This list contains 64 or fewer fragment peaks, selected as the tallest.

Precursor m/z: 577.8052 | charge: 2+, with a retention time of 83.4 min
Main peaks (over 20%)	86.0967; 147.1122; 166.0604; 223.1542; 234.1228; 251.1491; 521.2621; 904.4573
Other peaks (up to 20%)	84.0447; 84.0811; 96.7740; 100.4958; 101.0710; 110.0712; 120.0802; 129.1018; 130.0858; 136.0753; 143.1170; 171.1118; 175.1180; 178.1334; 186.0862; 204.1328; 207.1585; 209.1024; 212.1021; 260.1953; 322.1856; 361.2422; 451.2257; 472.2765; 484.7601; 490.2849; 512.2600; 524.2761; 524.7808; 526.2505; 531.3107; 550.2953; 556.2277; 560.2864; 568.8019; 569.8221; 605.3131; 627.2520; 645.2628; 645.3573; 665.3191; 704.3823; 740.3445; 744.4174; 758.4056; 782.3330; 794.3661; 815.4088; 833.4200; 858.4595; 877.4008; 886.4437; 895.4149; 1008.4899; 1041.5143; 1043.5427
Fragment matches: 84.0447 [imm. E-H2O], 84.0811 [imm. K-NH3], 86.0967 [imm. L/I], 110.0712 [imm. H], 129.1018 [y1-H2O+], 130.0858 [y1-NH3+], 147.1122 [y1+], 209.1024 [int(HA)], 223.1542 [a2+], 251.1491 [b2+], 260.1953 [y2+], 322.1856 [b3+], 361.2422 [y3+], 451.2257 [b4+], 472.2765 [y4-H2O+], 490.2849 [y4+], 512.2600 [y9-H2O++], 521.2621 [y9++], 550.2953 [b5+], 568.8019 [precursor-H2O++], 605.3131 [y5+], 665.3191 [b6+], 704.3823 [y6+], 794.3661 [b7+], 815.4088 [y7-H2O+], 833.4200 [y7+], 877.4008 [b8-H2O+], 886.4437 [y8-H2O+], 895.4149 [b8+], 904.4573 [y8+], 1008.4899 [b9+], 1041.5143 [y9+]
Shortlist:
* LHAEVDETIK, firm, 99%
Mods: none
Formula: C50H83N13O18
Calculated monoisotopic mass: 1153.5979 Da
Error: -1.8 ppm
Intensity explained: 75%
Order not shown by the fragments: none

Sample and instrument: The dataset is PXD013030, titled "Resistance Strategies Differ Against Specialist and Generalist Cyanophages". The sample: organism: Synechococcus; treatment: cyanophage infection. Proteolysis: trypsin. Spectra were recorded on Q Exactive using HCD fragmentation.